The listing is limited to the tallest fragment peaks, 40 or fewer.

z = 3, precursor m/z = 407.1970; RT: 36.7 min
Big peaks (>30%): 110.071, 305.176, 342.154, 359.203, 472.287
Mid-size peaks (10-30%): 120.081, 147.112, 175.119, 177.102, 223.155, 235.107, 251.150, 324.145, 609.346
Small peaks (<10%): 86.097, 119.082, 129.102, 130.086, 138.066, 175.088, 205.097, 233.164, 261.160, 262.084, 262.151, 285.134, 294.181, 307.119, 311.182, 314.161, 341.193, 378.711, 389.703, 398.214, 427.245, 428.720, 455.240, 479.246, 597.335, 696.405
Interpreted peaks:
y1 +K	147.112
y5	597.335
y6 +V	696.405
y7²⁺ +C(+57.02)	428.720
y8²⁺ +T	479.246
y1-H2O	129.102
y1-NH3	130.086
a2	235.107
Imm-L/I	86.097
Imm-H	110.071
Imm-F	120.081
Best match: DFTC(+57.02)VHQ(+0.98)ALK (more likely than not, 80%); else none of these (less likely, 20%)

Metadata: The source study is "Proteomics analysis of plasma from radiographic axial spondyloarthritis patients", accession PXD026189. This one is from Homo sapiens. Cleavage enzyme: trypsin. MS used: Q Exactive HF.